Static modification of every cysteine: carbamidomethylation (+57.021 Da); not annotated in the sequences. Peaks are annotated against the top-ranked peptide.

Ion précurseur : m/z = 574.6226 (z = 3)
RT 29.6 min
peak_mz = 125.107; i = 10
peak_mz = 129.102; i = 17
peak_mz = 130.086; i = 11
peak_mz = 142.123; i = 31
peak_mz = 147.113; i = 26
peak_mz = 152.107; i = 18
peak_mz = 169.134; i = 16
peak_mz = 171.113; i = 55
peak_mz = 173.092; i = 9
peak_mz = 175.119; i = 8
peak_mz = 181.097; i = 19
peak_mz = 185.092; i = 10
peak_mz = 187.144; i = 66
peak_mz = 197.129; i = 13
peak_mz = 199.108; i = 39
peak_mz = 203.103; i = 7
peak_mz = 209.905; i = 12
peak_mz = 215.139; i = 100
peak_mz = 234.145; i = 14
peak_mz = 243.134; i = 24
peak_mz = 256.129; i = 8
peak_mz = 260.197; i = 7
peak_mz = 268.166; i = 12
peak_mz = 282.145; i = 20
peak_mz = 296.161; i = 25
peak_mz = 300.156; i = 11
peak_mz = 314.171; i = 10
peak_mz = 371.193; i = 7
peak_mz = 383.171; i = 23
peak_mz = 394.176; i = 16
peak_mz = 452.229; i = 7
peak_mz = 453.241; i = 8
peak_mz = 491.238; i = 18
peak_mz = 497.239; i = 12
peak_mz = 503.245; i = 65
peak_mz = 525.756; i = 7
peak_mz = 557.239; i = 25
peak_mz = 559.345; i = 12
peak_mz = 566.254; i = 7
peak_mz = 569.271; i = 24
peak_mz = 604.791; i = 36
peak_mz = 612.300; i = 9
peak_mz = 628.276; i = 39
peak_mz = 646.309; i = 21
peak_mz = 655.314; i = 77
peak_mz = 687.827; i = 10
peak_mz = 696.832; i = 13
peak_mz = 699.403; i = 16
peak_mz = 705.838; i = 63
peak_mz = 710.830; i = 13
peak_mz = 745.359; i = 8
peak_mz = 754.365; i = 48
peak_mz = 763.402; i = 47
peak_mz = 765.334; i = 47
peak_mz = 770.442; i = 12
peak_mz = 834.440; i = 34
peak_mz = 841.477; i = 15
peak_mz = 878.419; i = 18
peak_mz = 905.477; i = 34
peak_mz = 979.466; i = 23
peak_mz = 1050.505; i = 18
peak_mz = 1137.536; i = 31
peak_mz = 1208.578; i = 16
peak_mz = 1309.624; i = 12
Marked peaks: y1-H2O at 129.10, y1-NH3 at 130.09, y1 at 147.11, internal-TP-CO at 171.11, internal-TA at 173.09, internal-TP-H2O at 181.10, internal-TT-H2O at 185.09, a2 at 187.14, b2-H2O at 197.13, internal-TP at 199.11, internal-TT at 203.10, b2 at 215.14, y2 at 234.15, internal-TPT-H2O at 282.15, internal-TPT at 300.16, internal-PTTA at 371.19, y6++ at 383.17, y3 at 394.18, y14+++ at 503.25, y9++ at 525.76, y4 at 557.24, y10++ at 569.27, y11++ at 604.79, y5 at 628.28, y12-H2O++ at 646.31, y12++ at 655.31, y13-H2O++ at 696.83, y13++ at 705.84, y14-H2O++ at 745.36, y14++ at 754.37, y6 at 765.33, y7 at 878.42, y8 at 979.47, y9 at 1050.51, y10 at 1137.54, y11 at 1208.58, y12 at 1309.62
Likeliest peptide: LTPTTASATLHAYCSK
ID confidence: 99%
Molecular formula: C74H120N20O25S
Calculated monoisotopic mass: 1720.8454 Da
Precursor error: +0.3 ppm
Measured neutral mass: 1720.846 Da
Another precursor seems to contribute: ELAAGM[Oxidation]AEVIK (2+), giving b2 at 243.13, y2 at 260.20, b3 at 314.17, y5 at 559.35, y7 at 763.40, y8 at 834.44, y9 at 905.48

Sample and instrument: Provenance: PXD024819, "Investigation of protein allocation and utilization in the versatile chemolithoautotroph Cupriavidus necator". Source organism: Cupriavidus necator H16. Conditions of this sample: strain: H16 (DSM 428); genome: GCA_000009285.2; material: whole cells; setting: chemostat steady state; medium: minimal medium, ammonium limitation (fructose carbon source); dilution rate: 0.20 per hour. Digestion of the proteins employed trypsin. Spectra were recorded on Q Exactive HF using HCD fragmentation.